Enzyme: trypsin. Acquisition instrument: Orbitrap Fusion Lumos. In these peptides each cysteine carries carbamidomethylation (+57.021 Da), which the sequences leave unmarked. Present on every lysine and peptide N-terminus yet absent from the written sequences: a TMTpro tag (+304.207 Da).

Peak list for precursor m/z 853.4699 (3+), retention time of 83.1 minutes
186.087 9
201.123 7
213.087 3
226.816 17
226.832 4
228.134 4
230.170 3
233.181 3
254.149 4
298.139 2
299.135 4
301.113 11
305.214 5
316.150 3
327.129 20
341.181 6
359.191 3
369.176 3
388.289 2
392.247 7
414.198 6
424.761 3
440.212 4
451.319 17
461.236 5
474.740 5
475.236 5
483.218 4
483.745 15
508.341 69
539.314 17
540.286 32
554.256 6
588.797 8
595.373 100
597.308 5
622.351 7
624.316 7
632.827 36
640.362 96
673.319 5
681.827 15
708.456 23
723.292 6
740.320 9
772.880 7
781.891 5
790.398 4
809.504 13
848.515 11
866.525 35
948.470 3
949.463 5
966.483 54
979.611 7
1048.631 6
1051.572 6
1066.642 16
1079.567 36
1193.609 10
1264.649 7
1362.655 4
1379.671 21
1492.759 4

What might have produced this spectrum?
SFTPDNINADISLGTLSGK (secure)

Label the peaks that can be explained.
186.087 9 int. NA
201.123 7 int. IS
213.087 3 int. PD
226.816 17 ?
226.832 4 ?
228.134 4 int. NI
230.170 3 ?
233.181 3 ?
254.149 4 ?
298.139 2 int. DIS-H2O
299.135 4 ?
301.113 11 int. NAD
305.214 5 tag ion
316.150 3 int. DIS
327.129 20 int. PDN
341.181 6 ?
359.191 3 int. SLGT
369.176 3 ?
388.289 2 ?
392.247 7 b1
414.198 6 int. INAD
424.761 3 y6-H2O 2+
440.212 4 int. PDNI
451.319 17 y1
461.236 5 ?
474.740 5 ?
475.236 5 ?
483.218 4 ?
483.745 15 ?
508.341 69 y2
539.314 17 b2
540.286 32 ?
554.256 6 int. PDNIN
588.797 8 ?
595.373 100 y3
597.308 5 ?
622.351 7 b3-H2O
624.316 7 ?
632.827 36 ?
640.362 96 b3
673.319 5 ?
681.827 15 ?
708.456 23 y4
723.292 6 ?
740.320 9 ?
772.880 7 ?
781.891 5 ?
790.398 4 ?
809.504 13 y5
848.515 11 y6-H2O
866.525 35 y6
948.470 3 b6-H2O
949.463 5 b6-NH3
966.483 54 b6
979.611 7 y7
1048.631 6 y8-H2O
1051.572 6 a7
1066.642 16 y8
1079.567 36 b7
1193.609 10 b8
1264.649 7 b9
1362.655 4 b10-NH3
1379.671 21 b10
1492.759 4 b11

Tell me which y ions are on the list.
y1, y2, y3, y4, y5, y6, y7 and y8.